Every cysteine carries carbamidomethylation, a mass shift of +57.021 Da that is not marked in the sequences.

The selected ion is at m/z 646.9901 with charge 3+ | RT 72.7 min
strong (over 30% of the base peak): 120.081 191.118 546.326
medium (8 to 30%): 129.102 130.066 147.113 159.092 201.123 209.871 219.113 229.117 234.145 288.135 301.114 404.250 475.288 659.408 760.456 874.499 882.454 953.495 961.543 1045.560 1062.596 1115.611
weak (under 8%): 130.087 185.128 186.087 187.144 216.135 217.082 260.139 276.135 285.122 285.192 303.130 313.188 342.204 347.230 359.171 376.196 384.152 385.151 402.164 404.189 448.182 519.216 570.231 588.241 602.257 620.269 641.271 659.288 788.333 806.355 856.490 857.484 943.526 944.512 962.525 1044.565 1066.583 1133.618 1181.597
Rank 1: AFGGADTWATSNTIAAGISK
Chance of being right: 99%
Modifications: none; Explained intensity: 80%; Bonds covered: 16 of 19; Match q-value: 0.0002; Measured neutral mass: 1937.948 Da; Residues whose order the peaks leave open: A1-F2, G4-A5, A9-T10
What each peak is: imm. F at 120.08, a2 at 191.12, y6 at 546.33, y2 at 234.15, imm. W at 159.09, y7 at 659.41, y5 at 475.29, b2 at 219.11, y4 at 404.25, y1-H2O at 129.10, y9 at 874.50, y8 at 760.46, y10 at 961.54, y12-H2O at 1115.61, internal TW at 288.14, y11-NH3 at 1045.56, internal GGAD at 301.11, internal IS at 201.12, y1 at 147.11, b8 at 806.36, y10-NH3 at 944.51, y11-H2O at 1044.57, b7-H2O at 602.26, y2-H2O at 216.14, y12 at 1133.62, internal IAAG at 313.19, internal TW-CO at 260.14, internal GGA at 186.09, internal TWA at 359.17, y10-H2O at 943.53, internal IA at 185.13, b7 at 620.27, internal TSN at 303.13, y9-NH3 at 857.48, y3 at 347.23, y9-H2O at 856.49, b8-H2O at 788.33, internal DT at 217.08, b5 at 404.19, a5 at 376.20, y1-NH3 at 130.09, b6 at 519.22, b3 at 276.14, internal TSN-H2O at 285.12
Likely also present: IDIAGTVDSIYK (2+, m/z 647.85): b2 at 229.12, b3 at 342.20, y8 at 882.45, y9 at 953.50, y10 at 1066.58

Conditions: This one is from Clostridioides difficile 630. Sample details: strain: 630; material: spores; extract: total spore proteins, urea 8 M. Protease: trypsin. Instrument = Q Exactive HF; fragmentation = HCD.